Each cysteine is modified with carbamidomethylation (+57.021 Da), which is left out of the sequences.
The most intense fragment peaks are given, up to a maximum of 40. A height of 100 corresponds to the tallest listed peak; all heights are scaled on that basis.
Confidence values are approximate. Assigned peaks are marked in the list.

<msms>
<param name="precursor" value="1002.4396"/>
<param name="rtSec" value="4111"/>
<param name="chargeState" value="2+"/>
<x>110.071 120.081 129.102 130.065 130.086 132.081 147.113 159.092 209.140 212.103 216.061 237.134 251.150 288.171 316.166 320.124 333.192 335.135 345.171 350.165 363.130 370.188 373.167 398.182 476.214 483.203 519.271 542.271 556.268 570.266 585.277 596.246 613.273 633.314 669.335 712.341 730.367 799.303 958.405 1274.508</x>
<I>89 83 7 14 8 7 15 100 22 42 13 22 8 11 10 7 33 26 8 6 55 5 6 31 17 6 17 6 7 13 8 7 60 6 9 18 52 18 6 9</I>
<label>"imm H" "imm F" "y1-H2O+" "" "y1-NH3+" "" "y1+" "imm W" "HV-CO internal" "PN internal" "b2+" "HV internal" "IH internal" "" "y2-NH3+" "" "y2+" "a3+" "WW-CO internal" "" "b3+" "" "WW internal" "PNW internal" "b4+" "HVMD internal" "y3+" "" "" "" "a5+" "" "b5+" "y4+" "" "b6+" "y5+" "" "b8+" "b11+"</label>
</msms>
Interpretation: [+43.0058]-GDFIHVMDNSDPNWWK, firm
Modifications: carbamylation on the N-terminus; Monoisotopic mass: 2002.8632 Da; Precursor mass error: +0.7 ppm; Intensity explained: 88%; Backbone bonds with an ion: 11 of 15; Protein: Growth factor receptor-bound protein 2 (GRB2, P62993); Measured neutral mass: 2002.865 Da; Stretches of unproven order: G1-D2, M7-D8, N9-D11

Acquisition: Species of origin: Homo sapiens. Conditions of this sample: clinical group: histologically normal; time: adult; material: CD4+ T cells; extract: basic reversed-phase peptide fractionation; method: basic reversed-phase fractionation, LTQ Orbitrap Velos; fraction: 12. The protease here was trypsin. Peptide fragmentation: HCD.